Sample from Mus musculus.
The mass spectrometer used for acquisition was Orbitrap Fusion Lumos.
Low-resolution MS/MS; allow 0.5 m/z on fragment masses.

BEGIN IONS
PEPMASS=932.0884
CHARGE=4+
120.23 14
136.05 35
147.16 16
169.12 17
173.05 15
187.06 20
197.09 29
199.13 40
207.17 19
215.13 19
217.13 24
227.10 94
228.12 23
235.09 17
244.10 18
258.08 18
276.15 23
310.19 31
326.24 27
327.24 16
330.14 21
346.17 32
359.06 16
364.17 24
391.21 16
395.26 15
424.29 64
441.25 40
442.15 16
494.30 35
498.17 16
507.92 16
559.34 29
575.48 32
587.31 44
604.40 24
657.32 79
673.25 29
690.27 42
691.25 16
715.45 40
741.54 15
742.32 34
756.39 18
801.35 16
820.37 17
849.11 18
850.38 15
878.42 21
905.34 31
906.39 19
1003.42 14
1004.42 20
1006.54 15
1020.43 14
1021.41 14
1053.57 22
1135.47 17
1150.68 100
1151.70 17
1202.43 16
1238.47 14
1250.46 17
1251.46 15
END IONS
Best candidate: FSEMMDHMGGDEDVDLPEVDGADDDSQDS[Phospho]DDEK
Chance of being right: 98%
Alternative assignments: none close
Bond coverage: 10 of 32
Source protein: Prostaglandin E synthase 3 (Ptges3, Q9R0Q7)
Residues: 123-155
Species: Mus musculus
Neutral mass: 3724.324 Da
Order not fixed by the main ion series: F1-S2, M4-H7, M8-D11, E12-D15, L16-D25, S26-D28, S29-D30
What each peak is: imm. F = 120.23, y1 = 147.16, a2 = 207.17, b2-H2O = 217.13, b2 = 235.09, y2 = 276.15, b3 = 364.17, y3 = 391.21, y5 = 673.25, y6-H3PO4 = 690.27, y6-H3PO4 13C = 691.25, b15++ = 849.11, a7 = 850.38, b7 = 878.42, b16++ or y8-H3PO4 = 905.34, y8 = 1003.42, y18-H2O++ = 1006.54, y9-H3PO4 = 1020.43, y10-H3PO4 = 1135.47, b11 = 1238.47, y11-H3PO4 = 1250.46, y11-H3PO4 13C = 1251.46